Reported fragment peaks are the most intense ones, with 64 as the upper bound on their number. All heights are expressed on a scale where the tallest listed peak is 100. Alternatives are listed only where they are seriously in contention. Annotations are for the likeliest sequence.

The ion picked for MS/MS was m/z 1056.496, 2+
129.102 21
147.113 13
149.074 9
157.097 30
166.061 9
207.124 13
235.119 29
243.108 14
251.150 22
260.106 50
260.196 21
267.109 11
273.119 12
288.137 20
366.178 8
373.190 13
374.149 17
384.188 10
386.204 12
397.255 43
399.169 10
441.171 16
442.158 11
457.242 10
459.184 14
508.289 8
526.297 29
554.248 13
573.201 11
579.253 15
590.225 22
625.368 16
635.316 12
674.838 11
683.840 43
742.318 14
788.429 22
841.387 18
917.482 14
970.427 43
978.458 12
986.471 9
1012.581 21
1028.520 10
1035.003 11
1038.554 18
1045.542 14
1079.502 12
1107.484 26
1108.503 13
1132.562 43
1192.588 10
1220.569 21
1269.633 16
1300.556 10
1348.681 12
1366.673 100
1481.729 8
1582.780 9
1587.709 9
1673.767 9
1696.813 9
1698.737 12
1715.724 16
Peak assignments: a1 (129.102), y1 (147.113), b1 (157.097), int PH-CO (207.124), int PH (235.119), int QN (243.108), int HL (251.150), int MQ (260.106), y2 (260.196), int EH (267.109), b2 (288.137), int VEH (366.178), int MQN (374.149), y3 (397.255), b3-NH3 (399.169), int QNTD (459.184), y4-H2O (508.289), y4 (526.297), int PHSQE (579.253), y5 (625.368), y10++ (635.316), y11-H2O++ (674.838), y11++ (683.840), int PHSQEY (742.318), y6 (788.429), y7 (917.482), y16++ (978.458), y8-NH3 (1028.520), y8 (1045.542), y9 (1132.562), y10 (1269.633), y11-H2O (1348.681), y11 (1366.673), y14 (1696.813), b14 (1715.724)
Top candidate: (carb)-IMQNTDPHSQEYVEHLK
Posterior probability: 0.99
Modified residues: carbamylation on the N-terminus | Elemental formula: C90H138N26O31S | Monoisotopic mass: 2110.9742 Da | Backbone bonds with an ion: 14 of 16

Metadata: Sampled organism(s): Homo sapiens. Sample conditions: clinical group: histologically normal; time: adult; material: monocytes; extract: basic reversed-phase peptide fractionation; method: basic reversed-phase fractionation, LTQ Orbitrap Elite; fraction: 18. The digestion used trypsin. Fragmentation: HCD.